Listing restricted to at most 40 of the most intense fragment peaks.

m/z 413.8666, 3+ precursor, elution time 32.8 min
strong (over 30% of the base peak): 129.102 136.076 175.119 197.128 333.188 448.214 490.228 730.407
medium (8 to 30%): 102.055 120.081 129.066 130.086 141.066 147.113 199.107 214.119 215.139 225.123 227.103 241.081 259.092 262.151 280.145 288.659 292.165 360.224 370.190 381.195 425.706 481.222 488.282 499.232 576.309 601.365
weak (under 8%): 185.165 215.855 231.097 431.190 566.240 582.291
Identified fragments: y_1 +R = 175.119, y_2 +S = 262.151, y_3 +A = 333.188, y_4 +N(deam) = 448.214, y_5 +K = 576.309, y_5^2+ = 288.659, y_6^2+ +Y = 370.190, y_8^2+ +EE = 499.232, y_4-NH3 = 431.190, y_5-NH3^2+ = 280.145, y_7-H2O^2+ = 425.706, y_8-H2O^2+ = 490.228, b_2-H2O = 225.123, a_1 = 102.055, a_2 = 215.139, internal-EE-CO = 231.097, internal-EE-H2O = 241.081, internal-EE = 259.092, internal-YK = 292.165, immonium Y = 136.076
Hits:
- ELEEYKN(deam)ASR, 0.99
Theoretical neutral mass: 1238.5779 Da | Matched intensity: 51% | Backbone bonds with an ion: 7 of 9 | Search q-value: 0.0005 | Observed mass: 1238.578 Da

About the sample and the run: Digest: trypsin. What were the spectra measured on? Q Exactive HF.